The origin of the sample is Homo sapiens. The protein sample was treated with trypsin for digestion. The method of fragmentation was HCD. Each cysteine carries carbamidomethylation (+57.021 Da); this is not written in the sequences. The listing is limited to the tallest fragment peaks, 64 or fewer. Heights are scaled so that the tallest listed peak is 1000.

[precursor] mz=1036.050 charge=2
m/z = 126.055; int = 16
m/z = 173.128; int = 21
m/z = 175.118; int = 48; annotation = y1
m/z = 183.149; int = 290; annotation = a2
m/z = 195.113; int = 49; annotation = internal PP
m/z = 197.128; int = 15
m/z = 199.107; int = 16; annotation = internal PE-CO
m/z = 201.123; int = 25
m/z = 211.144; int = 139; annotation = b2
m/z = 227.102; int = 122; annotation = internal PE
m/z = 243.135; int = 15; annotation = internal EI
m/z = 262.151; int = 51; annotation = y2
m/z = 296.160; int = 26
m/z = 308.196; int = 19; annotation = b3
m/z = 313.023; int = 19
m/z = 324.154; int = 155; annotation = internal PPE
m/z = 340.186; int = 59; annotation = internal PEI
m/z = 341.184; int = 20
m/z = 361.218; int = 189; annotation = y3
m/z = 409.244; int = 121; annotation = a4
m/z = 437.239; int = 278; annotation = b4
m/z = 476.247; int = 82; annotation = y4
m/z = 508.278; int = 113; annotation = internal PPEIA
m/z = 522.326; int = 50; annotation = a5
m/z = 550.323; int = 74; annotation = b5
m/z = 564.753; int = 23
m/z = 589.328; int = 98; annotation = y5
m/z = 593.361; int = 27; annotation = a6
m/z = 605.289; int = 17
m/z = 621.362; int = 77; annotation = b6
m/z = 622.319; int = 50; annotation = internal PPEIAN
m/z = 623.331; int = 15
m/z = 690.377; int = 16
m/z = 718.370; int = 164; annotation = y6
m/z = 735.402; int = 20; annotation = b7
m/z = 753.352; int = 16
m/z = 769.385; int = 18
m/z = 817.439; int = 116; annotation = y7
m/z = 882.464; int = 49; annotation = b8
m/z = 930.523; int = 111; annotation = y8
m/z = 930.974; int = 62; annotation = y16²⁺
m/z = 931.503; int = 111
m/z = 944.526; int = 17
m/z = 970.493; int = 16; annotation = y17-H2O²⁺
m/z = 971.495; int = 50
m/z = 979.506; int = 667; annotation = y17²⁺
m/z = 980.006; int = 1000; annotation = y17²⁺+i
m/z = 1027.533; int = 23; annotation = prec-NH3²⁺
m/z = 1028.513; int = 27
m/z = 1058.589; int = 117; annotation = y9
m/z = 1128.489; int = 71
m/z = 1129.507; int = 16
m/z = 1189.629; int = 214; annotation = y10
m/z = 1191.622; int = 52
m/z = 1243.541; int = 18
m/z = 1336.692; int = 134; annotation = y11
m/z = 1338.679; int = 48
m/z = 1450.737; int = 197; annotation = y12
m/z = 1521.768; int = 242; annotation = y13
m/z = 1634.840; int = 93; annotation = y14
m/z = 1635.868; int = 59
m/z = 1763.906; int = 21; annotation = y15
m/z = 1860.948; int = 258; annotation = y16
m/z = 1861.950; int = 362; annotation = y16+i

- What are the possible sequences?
  * LPPEIANFMQLVELDVSR: firm, 99%

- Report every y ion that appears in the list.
  y1, y2, y3, y4, y5, y6, y7, y8, y9, y10, y11, y12, y13, y14, y15, y16 and y17.

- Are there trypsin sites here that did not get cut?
  There are none.